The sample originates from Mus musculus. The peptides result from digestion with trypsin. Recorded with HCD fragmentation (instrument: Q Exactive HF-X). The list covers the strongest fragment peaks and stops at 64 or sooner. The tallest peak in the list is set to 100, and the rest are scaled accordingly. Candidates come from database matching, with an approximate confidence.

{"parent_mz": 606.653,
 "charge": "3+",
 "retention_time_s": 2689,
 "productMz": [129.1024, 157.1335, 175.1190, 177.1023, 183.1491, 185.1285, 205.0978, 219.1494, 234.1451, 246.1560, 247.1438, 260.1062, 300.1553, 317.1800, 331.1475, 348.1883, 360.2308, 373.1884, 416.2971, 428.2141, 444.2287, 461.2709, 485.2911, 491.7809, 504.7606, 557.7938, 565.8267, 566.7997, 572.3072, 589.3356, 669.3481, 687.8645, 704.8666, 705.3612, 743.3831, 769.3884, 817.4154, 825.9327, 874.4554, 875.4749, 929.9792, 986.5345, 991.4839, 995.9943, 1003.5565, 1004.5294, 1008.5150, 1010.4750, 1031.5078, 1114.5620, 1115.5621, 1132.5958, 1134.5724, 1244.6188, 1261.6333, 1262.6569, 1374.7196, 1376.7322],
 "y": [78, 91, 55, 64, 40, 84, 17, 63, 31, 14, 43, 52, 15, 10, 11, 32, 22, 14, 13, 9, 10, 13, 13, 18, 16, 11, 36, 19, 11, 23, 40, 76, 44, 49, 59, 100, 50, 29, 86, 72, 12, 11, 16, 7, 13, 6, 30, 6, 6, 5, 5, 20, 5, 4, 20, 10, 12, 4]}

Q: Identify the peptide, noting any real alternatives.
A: LAMQLEEQASKQINSK
How sure: 0.99

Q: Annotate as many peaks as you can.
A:
y1-H2O	129.1024
a2	157.1335
b2	185.1285
y2	234.1451
y3	348.1883
MQL internal	373.1884
b4	444.2287
y4	461.2709
y10-H2O 2+	557.7938
y10 2+	566.7997
y5-NH3	572.3072
y5	589.3356
y12 2+	687.8645
y13-NH3 2+	743.3831
y14 2+	817.4154
y9-NH3	986.5345
y9	1003.5565
y10-NH3	1115.5621
y10	1132.5958
y11-NH3	1244.6188
y11	1261.6333
y12	1374.7196

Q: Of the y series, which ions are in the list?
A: y2, y3, y4, y5, y9, y10, y11, y12 and y14.

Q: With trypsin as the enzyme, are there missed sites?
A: 1: after K11.